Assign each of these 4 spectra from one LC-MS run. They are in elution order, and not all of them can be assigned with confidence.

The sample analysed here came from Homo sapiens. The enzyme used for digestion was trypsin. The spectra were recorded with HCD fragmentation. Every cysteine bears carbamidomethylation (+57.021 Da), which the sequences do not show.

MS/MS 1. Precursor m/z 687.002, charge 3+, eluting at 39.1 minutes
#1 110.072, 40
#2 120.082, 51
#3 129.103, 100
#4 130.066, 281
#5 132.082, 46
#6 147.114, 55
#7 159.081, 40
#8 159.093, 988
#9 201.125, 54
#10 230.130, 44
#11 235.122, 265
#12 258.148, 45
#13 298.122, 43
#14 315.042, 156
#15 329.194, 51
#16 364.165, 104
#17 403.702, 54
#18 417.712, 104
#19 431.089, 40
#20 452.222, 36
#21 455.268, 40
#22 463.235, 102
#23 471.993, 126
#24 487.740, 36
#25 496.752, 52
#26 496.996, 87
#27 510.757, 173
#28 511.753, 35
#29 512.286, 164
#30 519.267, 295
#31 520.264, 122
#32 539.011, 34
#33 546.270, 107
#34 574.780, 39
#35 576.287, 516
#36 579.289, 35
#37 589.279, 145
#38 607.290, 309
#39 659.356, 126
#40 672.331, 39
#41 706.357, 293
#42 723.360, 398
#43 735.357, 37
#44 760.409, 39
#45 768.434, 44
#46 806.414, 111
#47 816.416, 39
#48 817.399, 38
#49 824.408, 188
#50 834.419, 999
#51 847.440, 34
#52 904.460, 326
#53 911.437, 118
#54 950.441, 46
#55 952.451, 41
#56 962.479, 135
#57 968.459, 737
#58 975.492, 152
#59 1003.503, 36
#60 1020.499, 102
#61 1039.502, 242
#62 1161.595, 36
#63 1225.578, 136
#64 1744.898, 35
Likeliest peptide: PHEVGSVQWAGSTFGPM(ox)QK - secure
Peak identities: {"110.072": "immonium H", "120.082": "immonium F", "129.103": "y1-H2O", "147.114": "y1", "159.093": "immonium W", "235.122": "b2", "258.148": "y2-NH3", "364.165": "b3", "403.702": "y7-H2O++", "417.712": "b8++", "455.268": "y4-CH4SO", "463.235": "b4", "510.757": "b9++", "512.286": "y5-CH4SO", "519.267": "y4", "520.264": "b5", "546.270": "b10++", "574.780": "b11++", "576.287": "y5", "589.279": "b6-H2O", "607.290": "b6", "659.356": "y6-CH4SO", "706.357": "b7", "723.360": "y6", "760.409": "y7-CH4SO", "816.416": "b8-H2O", "817.399": "b8-NH3", "824.408": "y7", "834.419": "b8", "847.440": "y8-CH4SO", "904.460": "y9-CH4SO", "911.437": "y8", "950.441": "y9-H2O", "968.459": "y9", "1020.499": "b9", "1039.502": "y10", "1225.578": "y11"}

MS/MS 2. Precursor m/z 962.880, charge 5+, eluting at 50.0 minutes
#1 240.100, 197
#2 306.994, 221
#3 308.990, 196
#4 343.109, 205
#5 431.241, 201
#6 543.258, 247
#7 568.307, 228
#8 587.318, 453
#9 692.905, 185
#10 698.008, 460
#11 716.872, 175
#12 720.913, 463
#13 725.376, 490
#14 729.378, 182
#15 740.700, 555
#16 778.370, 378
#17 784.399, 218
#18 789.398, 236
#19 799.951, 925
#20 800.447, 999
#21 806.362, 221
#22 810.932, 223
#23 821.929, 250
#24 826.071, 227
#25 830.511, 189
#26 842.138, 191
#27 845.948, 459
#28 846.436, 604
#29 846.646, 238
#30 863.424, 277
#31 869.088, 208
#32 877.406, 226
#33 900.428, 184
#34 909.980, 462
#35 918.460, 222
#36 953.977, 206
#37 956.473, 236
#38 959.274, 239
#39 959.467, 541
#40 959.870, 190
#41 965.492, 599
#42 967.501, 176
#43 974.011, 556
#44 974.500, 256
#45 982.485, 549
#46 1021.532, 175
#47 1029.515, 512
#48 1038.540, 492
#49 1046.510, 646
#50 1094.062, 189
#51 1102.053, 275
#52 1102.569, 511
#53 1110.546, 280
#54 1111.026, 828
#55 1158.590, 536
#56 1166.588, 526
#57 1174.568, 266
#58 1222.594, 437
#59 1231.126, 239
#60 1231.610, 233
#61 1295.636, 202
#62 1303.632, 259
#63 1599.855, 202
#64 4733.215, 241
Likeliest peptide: LTEDLSCQRQN(deam)AESARCSLEQKIKEKEKEFQEELSRQQR - outside chance; LTEDLSCQRQNAESARCSLEQKIKEKEKEFQEELSRQQR via the M+1 peak - outside chance; LTEDLSCQRQNAESARCSLEQ(deam)KIKEKEKEFQEELSRQQR - outside chance; LTEDLSCQ(deam)RQNAESARCSLEQKIKEKEKEFQEELSRQQR - outside chance
Peak identities (best match): {"431.241": "y3", "543.258": "b9-H2O++", "789.398": "y12++", "959.274": "p-H2O^5", "959.467": "p-NH3^5", "982.485": "y15++", "1094.062": "y17-H2O++", "1303.632": "y10-NH3"}

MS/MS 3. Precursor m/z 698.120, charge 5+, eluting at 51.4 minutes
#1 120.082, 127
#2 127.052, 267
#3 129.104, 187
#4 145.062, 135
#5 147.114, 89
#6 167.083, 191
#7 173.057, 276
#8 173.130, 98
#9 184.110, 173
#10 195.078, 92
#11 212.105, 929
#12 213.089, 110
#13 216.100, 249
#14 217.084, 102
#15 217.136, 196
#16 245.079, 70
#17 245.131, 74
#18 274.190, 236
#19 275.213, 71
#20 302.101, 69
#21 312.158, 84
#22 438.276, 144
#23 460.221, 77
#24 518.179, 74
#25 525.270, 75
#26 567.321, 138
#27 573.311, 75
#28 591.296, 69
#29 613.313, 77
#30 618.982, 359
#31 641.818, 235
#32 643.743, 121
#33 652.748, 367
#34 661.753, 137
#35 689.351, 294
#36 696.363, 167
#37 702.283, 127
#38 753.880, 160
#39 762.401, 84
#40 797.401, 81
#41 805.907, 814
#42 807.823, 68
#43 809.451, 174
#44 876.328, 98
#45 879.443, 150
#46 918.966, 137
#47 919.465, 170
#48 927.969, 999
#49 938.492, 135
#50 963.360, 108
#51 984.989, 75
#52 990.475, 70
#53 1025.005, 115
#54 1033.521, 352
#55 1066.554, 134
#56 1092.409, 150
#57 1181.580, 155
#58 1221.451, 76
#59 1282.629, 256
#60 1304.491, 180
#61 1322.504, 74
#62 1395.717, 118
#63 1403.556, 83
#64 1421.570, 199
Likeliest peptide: GDEDTKDDSEETVPNPFSQLTDQELEEYKK - secure
Peak identities: {"120.082": "immonium F", "129.104": "y1-H2O", "145.062": "a2", "147.114": "y1", "173.057": "b2", "184.110": "internal-PN-CO", "212.105": "internal-PN", "216.100": "internal-SQ", "217.084": "internal-DT", "217.136": "internal-PF-CO", "245.079": "internal-DE", "245.131": "internal-PF", "275.213": "y2", "302.101": "b3", "438.276": "y3", "460.221": "internal-PFSQ", "518.179": "b5", "525.270": "y8-NH3++", "567.321": "y4", "573.311": "internal-PFSQL", "591.296": "y9++", "618.982": "y15+++", "641.818": "y10++", "652.748": "b12-H2O++", "661.753": "b12++", "689.351": "y17+++", "696.363": "y5", "702.283": "b13-H2O++", "753.880": "y12-NH3++", "797.401": "y13-NH3++", "805.907": "y13++", "809.451": "y6", "876.328": "b8", "879.443": "y14++", "918.966": "y15-H2O++", "919.465": "y15-NH3++", "927.969": "y15++", "938.492": "y7", "963.360": "b9", "984.989": "y16++", "990.475": "y25+++", "1025.005": "y17-NH3++", "1033.521": "y17++", "1066.554": "y8", "1092.409": "b10", "1181.580": "y9", "1221.451": "b11", "1282.629": "y10", "1304.491": "b12-H2O", "1322.504": "b12", "1395.717": "y11", "1403.556": "b13-H2O", "1421.570": "b13"}

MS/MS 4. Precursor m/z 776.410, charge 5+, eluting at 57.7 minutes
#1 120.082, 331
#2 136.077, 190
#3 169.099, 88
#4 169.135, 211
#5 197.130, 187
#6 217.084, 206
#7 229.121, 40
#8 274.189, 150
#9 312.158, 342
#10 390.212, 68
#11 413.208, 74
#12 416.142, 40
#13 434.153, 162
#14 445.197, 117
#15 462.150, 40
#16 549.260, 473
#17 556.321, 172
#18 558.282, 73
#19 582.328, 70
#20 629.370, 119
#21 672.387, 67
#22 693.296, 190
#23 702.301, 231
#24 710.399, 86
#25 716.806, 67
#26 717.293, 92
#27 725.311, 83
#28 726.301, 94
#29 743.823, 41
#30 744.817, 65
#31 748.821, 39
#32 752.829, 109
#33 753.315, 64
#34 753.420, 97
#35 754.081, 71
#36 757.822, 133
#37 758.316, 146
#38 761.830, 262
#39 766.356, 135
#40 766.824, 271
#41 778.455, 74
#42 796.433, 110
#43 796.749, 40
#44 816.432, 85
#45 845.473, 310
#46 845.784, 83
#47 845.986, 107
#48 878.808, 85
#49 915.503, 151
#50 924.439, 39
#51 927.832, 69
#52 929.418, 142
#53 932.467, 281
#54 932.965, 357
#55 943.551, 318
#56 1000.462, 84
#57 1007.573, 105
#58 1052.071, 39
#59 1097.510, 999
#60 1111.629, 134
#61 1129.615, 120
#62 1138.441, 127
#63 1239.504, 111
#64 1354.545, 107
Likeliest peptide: SEVEIPATVTAFVFEEDGAPVPALRQHAQKQQKEK - probable
Peak identities: {"120.082": "immonium F", "217.084": "b2", "445.197": "b4", "558.282": "b5", "629.370": "y16+++", "710.399": "y19+++", "753.420": "y20+++", "796.433": "y21+++", "943.551": "y16++", "1007.573": "y18++", "1129.615": "y20++"}